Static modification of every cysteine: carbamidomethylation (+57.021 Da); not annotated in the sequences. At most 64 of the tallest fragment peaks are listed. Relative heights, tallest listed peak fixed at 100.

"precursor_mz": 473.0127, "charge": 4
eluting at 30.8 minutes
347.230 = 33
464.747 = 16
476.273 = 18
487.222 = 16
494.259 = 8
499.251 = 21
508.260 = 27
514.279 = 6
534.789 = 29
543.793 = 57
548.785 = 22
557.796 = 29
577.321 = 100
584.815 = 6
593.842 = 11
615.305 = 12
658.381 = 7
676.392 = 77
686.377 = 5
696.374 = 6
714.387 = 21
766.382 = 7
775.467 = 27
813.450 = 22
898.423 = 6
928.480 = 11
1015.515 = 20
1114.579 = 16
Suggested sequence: KNEDKVVDSVVVTELSK (0.99)
Modifications: none | Chemical formula: C81H141N21O30 | Monoisotopic mass: 1888.0153 Da | Intensity explained: 79% | Bond coverage: 11 of 16 | Organism: Arabidopsis thaliana | Precursor neutral mass: 1888.022 Da | Order not fixed by the main ion series: K1-D4, L15-K17
Fragment annotation:
ion	m/z
y3+	347.230
b8++	464.747
y4+	476.273
b4+	487.222
b9-H2O++	499.251
b9++	508.260
b10-H2O++	548.785
b10++	557.796
y5+	577.321
b5+	615.305
y6-H2O+	658.381
y6+	676.392
b6-H2O+	696.374
b6+	714.387
y7+	775.467
b7+	813.450
b8+	928.480
b9+	1015.515
b10+	1114.579

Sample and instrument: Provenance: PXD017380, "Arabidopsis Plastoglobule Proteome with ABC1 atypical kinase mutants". The biological source of the sample is Arabidopsis thaliana. Recorded for this sample: strain: Col-0; time: 2.5 weeks growth; medium: soil, 16 hour photoperiod. Protease: trypsin. Instrument | Q Exactive.